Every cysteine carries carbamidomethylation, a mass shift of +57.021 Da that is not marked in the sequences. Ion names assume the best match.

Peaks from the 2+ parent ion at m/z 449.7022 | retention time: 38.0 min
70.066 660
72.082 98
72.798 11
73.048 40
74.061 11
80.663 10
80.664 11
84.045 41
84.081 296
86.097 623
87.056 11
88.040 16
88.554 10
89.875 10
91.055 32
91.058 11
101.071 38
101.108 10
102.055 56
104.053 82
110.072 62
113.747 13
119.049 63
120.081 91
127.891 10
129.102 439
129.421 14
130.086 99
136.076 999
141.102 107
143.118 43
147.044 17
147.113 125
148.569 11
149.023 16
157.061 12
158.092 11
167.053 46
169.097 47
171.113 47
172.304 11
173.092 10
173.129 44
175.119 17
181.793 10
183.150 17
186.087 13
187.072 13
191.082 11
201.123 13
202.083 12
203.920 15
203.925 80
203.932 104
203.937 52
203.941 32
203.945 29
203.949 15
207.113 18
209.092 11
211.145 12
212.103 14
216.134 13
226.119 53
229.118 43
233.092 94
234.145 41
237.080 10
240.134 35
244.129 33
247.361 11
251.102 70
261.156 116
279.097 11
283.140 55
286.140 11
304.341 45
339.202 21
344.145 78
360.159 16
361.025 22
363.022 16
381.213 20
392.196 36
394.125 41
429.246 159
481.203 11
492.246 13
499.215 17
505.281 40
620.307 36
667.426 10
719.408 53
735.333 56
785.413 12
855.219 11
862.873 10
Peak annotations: [(147.113, "y1"), (261.156, "y2"), (392.196, "y3"), (505.281, "y4"), (620.307, "y5"), (735.333, "y6"), (279.097, "b2"), (394.125, "b3"), (129.102, "y1-H2O"), (130.086, "y1-NH3"), (244.129, "y2-NH3"), (251.102, "a2"), (344.145, "int(DDL)"), (360.159, "int(DLM)"), (84.081, "imm(K-NH3)"), (86.097, "imm(L/I)"), (87.056, "imm(N)"), (88.040, "imm(D)"), (101.108, "imm(K)"), (104.053, "imm(M)"), (136.076, "imm(Y)")]
Peptide: YDDLMNK
How sure: 99%
Modified residues: none
Elemental formula: C38H59N9O14S
Calculated mass: 897.3902 Da
Precursor mass error: -0.4 ppm
Matched intensity: 52%
Cleavages seen: 6 of 6
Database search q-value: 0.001

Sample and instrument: Enzyme used for proteolysis: trypsin. The instrument used was Q Exactive.